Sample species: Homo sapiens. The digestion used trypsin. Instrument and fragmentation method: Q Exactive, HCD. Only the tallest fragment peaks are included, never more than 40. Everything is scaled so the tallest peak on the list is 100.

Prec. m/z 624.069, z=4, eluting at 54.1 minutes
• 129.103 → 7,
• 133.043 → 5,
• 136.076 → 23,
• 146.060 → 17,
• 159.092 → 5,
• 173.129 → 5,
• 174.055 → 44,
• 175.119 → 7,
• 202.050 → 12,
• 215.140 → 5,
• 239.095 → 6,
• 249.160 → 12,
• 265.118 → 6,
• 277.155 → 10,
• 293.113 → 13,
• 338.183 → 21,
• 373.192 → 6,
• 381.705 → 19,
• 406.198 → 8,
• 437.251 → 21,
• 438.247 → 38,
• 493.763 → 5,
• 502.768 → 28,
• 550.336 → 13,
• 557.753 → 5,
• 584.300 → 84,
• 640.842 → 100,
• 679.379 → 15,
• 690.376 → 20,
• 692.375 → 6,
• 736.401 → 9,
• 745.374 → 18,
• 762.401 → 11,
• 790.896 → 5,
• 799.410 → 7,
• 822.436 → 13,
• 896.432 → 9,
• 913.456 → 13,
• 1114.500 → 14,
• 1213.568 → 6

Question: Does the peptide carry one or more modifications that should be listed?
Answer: Yes. Present: carbamidomethylation on C8 and dioxidation on W9.

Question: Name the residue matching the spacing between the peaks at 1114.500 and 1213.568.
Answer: The distance between the peaks is 99.068, which fits the residue mass of valine (V), 99.068.

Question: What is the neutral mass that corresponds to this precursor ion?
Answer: The expression (m/z − 1.00728) × 4 evaluates to 2492.247 Da.

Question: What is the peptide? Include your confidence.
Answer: SLHVLEGC[Carbamidomethyl]W[Dioxidation]VLYELPNYRGR
Match probability: 90%

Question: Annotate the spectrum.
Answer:
mz,ion
175.119,y1
762.401,y6
381.705,y6^2
438.247,y7^2
502.768,y8^2
584.300,y9^2
640.842,y10^2
690.376,y11^2
799.410,y12^2
338.183,b3
437.251,b4
550.336,b5
679.379,b6
736.401,b7
896.432,b8
1114.500,b9
557.753,b9^2
1213.568,b10
373.192,y6-17^2
493.763,y8-18^2
790.896,y12-17^2
173.129,a2
249.160,LY-28 internal
265.118,YE-28 internal
277.155,LY internal
293.113,YE internal
406.198,LYE internal
133.043,C(cam) immonium
136.076,Y immonium
159.092,W immonium

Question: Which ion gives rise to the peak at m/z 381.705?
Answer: m/z 381.705, ion y6^2, the last 6 residues (PNYRGR), charge 2+.

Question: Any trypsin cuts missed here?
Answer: 1, namely after R18.

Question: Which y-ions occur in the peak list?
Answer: y1, y6, y7, y8, y9, y10, y11 and y12.

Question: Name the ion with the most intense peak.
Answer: It is y10^2 at m/z 640.842: the last 10 residues (LYELPNYRGR), charge 2+.